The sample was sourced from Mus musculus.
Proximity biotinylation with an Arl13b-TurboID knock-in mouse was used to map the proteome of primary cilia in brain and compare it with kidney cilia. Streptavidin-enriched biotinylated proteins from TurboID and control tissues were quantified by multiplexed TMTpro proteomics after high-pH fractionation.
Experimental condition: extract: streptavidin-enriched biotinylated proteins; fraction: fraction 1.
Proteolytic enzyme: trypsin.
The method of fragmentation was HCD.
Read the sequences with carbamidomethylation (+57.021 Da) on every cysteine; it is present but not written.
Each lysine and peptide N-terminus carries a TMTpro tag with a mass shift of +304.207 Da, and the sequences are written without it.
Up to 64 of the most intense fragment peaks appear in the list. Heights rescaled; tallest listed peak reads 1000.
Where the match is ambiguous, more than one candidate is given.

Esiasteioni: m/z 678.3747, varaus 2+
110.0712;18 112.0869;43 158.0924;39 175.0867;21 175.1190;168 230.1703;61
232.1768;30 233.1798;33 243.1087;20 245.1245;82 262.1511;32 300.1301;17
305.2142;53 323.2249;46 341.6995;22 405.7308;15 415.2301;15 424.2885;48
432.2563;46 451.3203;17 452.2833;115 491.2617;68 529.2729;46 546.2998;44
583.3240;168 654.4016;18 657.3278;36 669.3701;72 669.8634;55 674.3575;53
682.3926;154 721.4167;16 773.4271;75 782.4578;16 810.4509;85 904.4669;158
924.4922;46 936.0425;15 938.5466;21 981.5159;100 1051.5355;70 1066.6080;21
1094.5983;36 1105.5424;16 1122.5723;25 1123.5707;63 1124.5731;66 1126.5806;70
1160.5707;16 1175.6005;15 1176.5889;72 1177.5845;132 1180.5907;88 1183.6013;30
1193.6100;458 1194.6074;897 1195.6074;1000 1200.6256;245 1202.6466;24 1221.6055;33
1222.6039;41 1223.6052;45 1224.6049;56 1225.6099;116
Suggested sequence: FMVQNGLSR (confidence 0.99)
Mods: only the fixed ones; Monoisotopic mass: 1354.7352 Da; Explained intensity: 32%; Backbone bonds with an ion: 8 of 8; Precursor neutral mass: 1354.735 Da; Termini: one end was not made by the enzyme
Ion assignments: 175.1190 is y1 | 262.1511 is y2 | 432.2563 is y4 | 546.2998 is y5 | 674.3575 is y6 | 773.4271 is y7 | 904.4669 is y8 | 452.2833 is b1 | 583.3240 is b2 | 682.3926 is b3 | 810.4509 is b4 | 924.4922 is b5 | 981.5159 is b6 | 1094.5983 is b7 | 158.0924 is y1-NH3 | 245.1245 is y2-NH3 | 415.2301 is y4-NH3 | 529.2729 is y5-NH3 | 657.3278 is y6-NH3 | 424.2885 is a1 | 654.4016 is a3 | 782.4578 is a4 | 1066.6080 is a7 | 669.3701 is precursor-H2O++ | 669.8634 is precursor-NH3++ | 300.1301 is int. QNG | 112.0869 is imm(R-NH3) | 305.2142 is tag ion